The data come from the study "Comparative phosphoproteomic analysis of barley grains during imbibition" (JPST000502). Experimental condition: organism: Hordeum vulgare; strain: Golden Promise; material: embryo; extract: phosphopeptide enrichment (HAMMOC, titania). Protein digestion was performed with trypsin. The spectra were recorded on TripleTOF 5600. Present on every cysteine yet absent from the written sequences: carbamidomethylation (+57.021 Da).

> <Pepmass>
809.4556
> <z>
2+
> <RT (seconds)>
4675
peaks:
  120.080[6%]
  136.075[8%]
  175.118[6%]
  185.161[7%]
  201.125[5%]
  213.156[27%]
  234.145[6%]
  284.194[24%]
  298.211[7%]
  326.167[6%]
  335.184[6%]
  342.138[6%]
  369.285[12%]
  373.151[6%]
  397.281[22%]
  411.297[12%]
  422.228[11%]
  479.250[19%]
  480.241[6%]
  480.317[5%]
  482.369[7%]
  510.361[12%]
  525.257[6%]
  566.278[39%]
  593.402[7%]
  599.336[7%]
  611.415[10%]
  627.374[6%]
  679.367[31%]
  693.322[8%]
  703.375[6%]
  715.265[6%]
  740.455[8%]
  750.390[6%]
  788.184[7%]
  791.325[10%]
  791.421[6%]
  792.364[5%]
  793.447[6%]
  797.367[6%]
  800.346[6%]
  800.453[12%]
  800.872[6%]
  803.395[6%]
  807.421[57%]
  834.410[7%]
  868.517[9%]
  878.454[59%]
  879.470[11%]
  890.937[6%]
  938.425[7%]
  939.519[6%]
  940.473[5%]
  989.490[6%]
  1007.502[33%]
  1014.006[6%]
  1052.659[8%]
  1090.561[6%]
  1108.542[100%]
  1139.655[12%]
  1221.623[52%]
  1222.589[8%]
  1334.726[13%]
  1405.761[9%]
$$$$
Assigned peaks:
| m/z | ion |
|---|---|
| 234.145 | y2 |
| 422.228 | y4 |
| 479.250 | y5 |
| 566.278 | y6 |
| 679.367 | y7 |
| 750.390 | y8 |
| 807.421 | y9 |
| 878.454 | y10 |
| 1007.502 | y11 |
| 1108.542 | y12 |
| 1221.623 | y13 |
| 1334.726 | y14 |
| 1405.761 | y15 |
| 703.375 | y15^2 |
| 213.156 | b2 |
| 284.194 | b3 |
| 397.281 | b4 |
| 510.361 | b5 |
| 611.415 | b6 |
| 740.455 | b7 |
| 868.517 | b9 |
| 1139.655 | b12 |
| 989.490 | y11-H2O |
| 593.402 | b6-H2O |
| 369.285 | a4 |
| 482.369 | a5 |
| 800.453 | precursor-H2O^2 |
| 201.125 | IS internal |
| 298.211 | ALL internal |
Best match: LVALLTEAGAISGSTSK, probability 0.99
Modified residues: none
Molecular formula: C70H124N18O25
Calculated monoisotopic mass: 1616.8985 Da
Precursor mass error: -1.1 ppm
Intensity explained: 73%
Bond coverage: 13 of 16
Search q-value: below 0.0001
Precursor neutral mass: 1616.897 Da
Residues the ladder does not order: L1-V2, S14-T15, S16-K17